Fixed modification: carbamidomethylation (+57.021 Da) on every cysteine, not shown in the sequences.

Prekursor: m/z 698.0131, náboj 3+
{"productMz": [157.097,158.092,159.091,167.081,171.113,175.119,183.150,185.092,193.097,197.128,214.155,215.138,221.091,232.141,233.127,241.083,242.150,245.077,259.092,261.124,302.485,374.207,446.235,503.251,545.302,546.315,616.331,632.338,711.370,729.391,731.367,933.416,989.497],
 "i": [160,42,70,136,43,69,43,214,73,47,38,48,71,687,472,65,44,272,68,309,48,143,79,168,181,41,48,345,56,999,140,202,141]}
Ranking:
1. VAPYLELDSDPYPSVVDGR, probability 90%
Modified residues: none | Molecular formula: C94H142N22O32 | Intensity explained: 76% | Stretches of unproven order: V1-A2, P3-Y12, V16-D17
Identified fragments:
| m/z | ion |
|---|---|
| 157.097 | internal-PS-CO |
| 158.092 | y1-NH3 |
| 167.081 | internal-PS-H2O |
| 171.113 | b2 |
| 175.119 | y1 |
| 185.092 | internal-PS |
| 232.141 | y2 |
| 233.127 | internal-PY-CO |
| 261.124 | internal-PY |
| 374.207 | internal-PYL |
| 446.235 | y4 |
| 503.251 | internal-PYLE |
| 545.302 | y5 |
| 616.331 | internal-PYLEL |
| 632.338 | y6 |
| 729.391 | y7 |
| 731.367 | internal-PYLELD |

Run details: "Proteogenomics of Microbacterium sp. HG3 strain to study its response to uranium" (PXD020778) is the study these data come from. The material is from Microbacterium sp. Sample details: strain: HG3. The proteins underwent trypsin digestion. Measurements were performed with Q Exactive HF as the instrument.